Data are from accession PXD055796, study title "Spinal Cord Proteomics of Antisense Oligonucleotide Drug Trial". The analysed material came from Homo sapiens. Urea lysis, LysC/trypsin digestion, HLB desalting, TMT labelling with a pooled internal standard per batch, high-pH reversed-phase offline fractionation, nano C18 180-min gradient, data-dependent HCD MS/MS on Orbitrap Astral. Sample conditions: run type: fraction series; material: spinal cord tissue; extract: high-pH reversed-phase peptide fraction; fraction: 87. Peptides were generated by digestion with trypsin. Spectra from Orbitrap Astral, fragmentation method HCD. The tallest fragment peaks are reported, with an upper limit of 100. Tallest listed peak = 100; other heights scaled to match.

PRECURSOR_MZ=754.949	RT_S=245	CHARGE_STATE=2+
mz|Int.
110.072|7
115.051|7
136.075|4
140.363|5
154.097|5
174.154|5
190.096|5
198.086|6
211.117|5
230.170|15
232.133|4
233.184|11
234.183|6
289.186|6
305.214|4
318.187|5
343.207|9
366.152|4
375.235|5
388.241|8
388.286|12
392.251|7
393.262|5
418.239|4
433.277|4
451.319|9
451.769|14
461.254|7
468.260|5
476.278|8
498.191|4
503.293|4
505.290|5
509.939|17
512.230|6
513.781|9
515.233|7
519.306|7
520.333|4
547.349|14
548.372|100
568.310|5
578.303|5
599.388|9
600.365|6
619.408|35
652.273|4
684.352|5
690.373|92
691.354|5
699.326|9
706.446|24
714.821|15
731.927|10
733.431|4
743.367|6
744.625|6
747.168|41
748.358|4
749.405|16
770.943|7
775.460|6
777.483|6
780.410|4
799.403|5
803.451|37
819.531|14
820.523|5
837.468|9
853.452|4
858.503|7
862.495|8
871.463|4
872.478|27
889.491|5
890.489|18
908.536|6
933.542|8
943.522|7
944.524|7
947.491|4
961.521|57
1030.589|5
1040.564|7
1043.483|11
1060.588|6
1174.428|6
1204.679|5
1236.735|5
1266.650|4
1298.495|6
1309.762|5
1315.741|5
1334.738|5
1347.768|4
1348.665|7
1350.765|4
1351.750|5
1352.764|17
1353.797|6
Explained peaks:
451.319	y1 +K[TMTpro]
548.372	y2 +P
619.408	y3 +A
706.446	y4 +S
819.531	y5 +I
476.278	b2 +[TMTpro]-GN
690.373	b4 +VD
803.451	b5 +I
890.489	b6 +S
961.521	b7 +A
872.478	b6-18
943.522	b7-18
1040.564	b8-18
547.349	a3
775.460	a5
862.495	a6
305.214	cleaved tag
944.524	b7-18+i
Candidate sequences:
1. [TMTpro]-GNVDISAPK[TMTpro] 99%
Modified residues: a TMTpro tag on the N-terminus and a TMTpro tag on K9; Chemical formula: C54[13C]14H115N13[15N]4O20; Calculated monoisotopic mass: 1507.8855 Da; Intensity explained: 45%; Protein: Neuroblast differentiation-associated protein AHNAK (AHNAK, Q09666); Taxon: Homo sapiens